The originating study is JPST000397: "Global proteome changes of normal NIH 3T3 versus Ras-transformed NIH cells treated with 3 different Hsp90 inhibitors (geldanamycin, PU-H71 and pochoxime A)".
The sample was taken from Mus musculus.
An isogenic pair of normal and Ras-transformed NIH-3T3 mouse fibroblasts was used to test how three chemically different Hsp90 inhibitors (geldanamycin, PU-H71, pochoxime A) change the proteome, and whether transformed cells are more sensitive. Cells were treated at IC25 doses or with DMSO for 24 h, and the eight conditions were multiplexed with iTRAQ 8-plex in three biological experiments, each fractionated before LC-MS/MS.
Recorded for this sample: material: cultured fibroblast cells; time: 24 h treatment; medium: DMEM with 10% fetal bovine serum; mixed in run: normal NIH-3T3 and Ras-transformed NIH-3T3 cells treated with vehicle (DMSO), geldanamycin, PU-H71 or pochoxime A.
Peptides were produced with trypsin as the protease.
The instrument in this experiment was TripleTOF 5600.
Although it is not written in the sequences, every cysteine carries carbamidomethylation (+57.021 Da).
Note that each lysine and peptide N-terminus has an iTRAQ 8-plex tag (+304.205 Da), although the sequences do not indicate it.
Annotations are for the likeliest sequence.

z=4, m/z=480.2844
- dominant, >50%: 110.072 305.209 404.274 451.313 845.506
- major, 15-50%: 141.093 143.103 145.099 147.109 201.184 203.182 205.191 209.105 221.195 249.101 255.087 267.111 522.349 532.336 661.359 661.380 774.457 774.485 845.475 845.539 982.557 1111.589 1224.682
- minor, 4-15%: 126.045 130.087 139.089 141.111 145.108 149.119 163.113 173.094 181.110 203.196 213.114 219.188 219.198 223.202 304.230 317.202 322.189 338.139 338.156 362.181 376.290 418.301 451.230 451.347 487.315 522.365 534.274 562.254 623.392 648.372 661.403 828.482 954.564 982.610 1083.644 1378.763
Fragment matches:
- 451.313: y1 +K
- 522.349: y2 +A
- 623.392: y3 +T
- 404.274: b1 +V
- 532.336: b2 +Q
- 661.380: b3 +E
- 774.457: b4 +L
- 845.506: b5 +A
- 982.557: b6 +H
- 1111.589: b7 +E
- 1224.682: b8 +L
- 648.372: b9^2 +A
- 828.482: b5-NH3
- 1378.763: b10-H2O
- 376.290: a1
- 954.564: a6
- 110.072: H immonium
- 305.209: cleaved tag
What it could be:
#1 VQELAHELATAK, almost certain, 99%
Modifications: only the fixed ones | Theoretical neutral mass: 1917.1145 Da | Matched intensity: 52% | Backbone bonds with an ion: 11 of 11 | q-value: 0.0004 | Source protein: Peroxisomal membrane protein PEX14 (Pex14, Q9R0A0) | Residues: 184-195